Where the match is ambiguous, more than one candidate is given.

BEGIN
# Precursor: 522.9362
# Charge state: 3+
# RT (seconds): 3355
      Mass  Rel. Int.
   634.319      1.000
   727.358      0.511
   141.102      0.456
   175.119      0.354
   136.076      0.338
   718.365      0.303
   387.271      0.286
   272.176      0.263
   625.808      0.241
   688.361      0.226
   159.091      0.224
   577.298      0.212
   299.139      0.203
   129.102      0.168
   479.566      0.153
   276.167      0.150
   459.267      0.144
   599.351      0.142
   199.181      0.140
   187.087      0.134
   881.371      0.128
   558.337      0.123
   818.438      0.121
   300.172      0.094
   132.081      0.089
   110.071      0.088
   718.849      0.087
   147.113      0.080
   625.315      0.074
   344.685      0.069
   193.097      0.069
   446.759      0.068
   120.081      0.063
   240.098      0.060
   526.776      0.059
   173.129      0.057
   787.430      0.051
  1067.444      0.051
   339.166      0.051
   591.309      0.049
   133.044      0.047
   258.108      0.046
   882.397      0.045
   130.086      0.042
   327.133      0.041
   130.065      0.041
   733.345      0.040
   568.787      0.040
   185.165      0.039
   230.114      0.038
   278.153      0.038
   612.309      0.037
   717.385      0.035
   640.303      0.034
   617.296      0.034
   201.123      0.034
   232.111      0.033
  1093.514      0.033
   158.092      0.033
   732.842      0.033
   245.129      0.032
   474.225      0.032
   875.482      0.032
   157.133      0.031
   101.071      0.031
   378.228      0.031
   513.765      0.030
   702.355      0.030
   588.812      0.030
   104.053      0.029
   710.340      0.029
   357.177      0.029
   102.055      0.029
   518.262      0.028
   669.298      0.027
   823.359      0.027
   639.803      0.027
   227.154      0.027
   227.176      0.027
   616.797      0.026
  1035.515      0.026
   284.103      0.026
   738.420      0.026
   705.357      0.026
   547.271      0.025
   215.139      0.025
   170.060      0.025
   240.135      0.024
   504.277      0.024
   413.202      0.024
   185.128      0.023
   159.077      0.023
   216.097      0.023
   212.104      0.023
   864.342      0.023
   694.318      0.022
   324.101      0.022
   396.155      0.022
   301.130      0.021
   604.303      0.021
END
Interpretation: LWNTC[+57.0215]HRPDLVR [99%]
Modified residues: carbamidomethylation on C5; Formula: C68H107N23O18S; Mass error: -1.1 ppm; Matched intensity: 45%; Cleavages seen: 9 of 11; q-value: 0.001
Matched peaks: 110.071 [imm. H], 133.044 [imm. C(cam)], 158.092 [y(1)-NH3], 159.091 [imm. W], 175.119 [y(1)], 216.097 [int. NT], 272.176 [a(2)], 300.172 [b(2)], 301.130 [int. WN], 378.228 [y(6)(2+)], 387.271 [y(3)], 446.759 [y(7)(2+)], 518.262 [y(8)-NH3(2+)], 526.776 [y(8)(2+)], 568.787 [y(9)-NH3(2+)], 577.298 [y(9)(2+)], 599.351 [y(5)], 625.315 [y(10)-H2O(2+)], 625.808 [y(10)-NH3(2+)], 634.319 [y(10)(2+)], 718.849 [y(11)-NH3(2+)], 727.358 [y(11)(2+)], 738.420 [y(6)-NH3], 875.482 [y(7)-NH3], 1035.515 [y(8)-NH3]

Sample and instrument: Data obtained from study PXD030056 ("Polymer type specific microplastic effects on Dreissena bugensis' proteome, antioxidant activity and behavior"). The sample was obtained from Dreissena rostriformis bugensis. Quagga mussels (Dreissena bugensis) were exposed for nine days to microplastic particles of polyamide, polyethylene terephthalate, polystyrene or polylactic acid, or to ground mussel shell as a natural particle control. Behaviour, antioxidant enzyme activity and the digestive gland proteome were compared between exposure groups. Sample conditions: material: digestive gland. Cleaved with trypsin. Instrument for these spectra: Q Exactive HF-X.